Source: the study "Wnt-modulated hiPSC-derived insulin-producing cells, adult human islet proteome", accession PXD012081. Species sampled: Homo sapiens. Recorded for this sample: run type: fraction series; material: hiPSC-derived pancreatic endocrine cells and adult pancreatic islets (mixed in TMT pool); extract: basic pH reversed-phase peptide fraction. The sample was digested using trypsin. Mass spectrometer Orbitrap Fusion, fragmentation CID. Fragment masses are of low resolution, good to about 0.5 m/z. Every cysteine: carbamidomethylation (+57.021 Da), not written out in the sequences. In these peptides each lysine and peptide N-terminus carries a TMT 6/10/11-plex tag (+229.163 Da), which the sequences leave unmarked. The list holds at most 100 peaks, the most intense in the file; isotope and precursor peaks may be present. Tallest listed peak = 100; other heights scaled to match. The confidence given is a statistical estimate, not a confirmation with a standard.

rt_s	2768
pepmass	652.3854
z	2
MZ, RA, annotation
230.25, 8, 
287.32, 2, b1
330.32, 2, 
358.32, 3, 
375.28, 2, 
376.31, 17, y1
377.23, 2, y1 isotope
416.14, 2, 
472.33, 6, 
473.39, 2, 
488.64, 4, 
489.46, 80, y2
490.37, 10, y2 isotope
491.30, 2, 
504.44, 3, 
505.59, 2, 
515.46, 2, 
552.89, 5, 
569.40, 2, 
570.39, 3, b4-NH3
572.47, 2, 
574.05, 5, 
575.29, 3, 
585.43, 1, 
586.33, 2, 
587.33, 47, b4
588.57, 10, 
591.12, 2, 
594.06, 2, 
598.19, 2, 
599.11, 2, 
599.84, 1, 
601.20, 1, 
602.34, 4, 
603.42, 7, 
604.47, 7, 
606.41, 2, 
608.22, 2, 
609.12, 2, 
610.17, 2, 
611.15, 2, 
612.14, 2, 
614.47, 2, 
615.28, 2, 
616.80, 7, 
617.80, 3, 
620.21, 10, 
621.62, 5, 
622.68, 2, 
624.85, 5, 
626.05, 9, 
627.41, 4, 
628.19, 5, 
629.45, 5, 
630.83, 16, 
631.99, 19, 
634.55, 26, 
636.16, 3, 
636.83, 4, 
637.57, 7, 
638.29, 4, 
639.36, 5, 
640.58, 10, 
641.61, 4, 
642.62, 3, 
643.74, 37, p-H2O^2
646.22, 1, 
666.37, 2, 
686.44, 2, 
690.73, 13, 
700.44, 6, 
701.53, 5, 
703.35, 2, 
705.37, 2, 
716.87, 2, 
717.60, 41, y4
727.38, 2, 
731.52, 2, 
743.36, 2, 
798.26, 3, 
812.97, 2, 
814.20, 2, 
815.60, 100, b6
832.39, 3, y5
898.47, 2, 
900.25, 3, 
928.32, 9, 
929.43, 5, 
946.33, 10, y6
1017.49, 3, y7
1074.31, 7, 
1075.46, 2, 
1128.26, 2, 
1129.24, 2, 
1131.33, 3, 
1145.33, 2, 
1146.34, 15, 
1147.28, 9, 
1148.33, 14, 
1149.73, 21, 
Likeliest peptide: GANDLDIK
Confidence: 99%
Modifications: only the fixed ones; Chemical formula: C51[13C]8H100N12[15N]2O18; Cleavages seen: 6 of 7; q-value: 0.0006; From protein: Collagen alpha-2(V) chain (COL5A2, P05997); Protein positions: 1427-1434; Neutral mass: 1302.756 Da